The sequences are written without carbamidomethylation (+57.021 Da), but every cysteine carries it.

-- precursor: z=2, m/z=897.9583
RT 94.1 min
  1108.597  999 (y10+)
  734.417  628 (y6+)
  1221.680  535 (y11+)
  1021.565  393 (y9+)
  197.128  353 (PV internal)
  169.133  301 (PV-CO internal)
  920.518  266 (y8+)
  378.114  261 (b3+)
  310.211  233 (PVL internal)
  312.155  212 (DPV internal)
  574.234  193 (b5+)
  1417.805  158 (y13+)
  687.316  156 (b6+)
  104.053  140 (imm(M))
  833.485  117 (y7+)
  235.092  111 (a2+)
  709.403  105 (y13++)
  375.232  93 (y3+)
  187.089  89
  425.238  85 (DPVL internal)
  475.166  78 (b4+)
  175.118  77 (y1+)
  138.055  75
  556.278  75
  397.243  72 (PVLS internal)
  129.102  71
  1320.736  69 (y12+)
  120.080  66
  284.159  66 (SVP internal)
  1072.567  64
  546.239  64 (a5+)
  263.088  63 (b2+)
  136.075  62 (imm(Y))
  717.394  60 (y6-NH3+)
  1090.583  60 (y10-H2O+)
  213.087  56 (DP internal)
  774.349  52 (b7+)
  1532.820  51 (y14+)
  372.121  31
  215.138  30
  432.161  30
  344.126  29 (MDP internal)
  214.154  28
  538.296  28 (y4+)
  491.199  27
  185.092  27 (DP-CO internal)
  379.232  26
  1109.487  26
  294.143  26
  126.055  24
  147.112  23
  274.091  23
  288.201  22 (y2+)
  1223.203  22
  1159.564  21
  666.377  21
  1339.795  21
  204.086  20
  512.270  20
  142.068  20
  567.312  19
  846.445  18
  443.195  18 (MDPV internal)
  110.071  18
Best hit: MMDPVLSTSVPVYSLR (0.99)
Mods: none | Calculated monoisotopic mass: 1793.9056 Da | Explained intensity: 87% | Backbone bonds with an ion: 13 of 15 | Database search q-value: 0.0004 | From protein: Growth hormone receptor (GHR, A0A3Q2KZX0) | Residues: 226-241 | Protein's organism: Equus caballus | Neutral mass: 1793.902 Da | Stretches of unproven order: P11-V12

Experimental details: Sample organism: Equus caballus. Conditions of this sample: material: pregnant mare serum gonadotropin product; product: company D. Digestion of the proteins employed trypsin. Spectrometer: Q Exactive.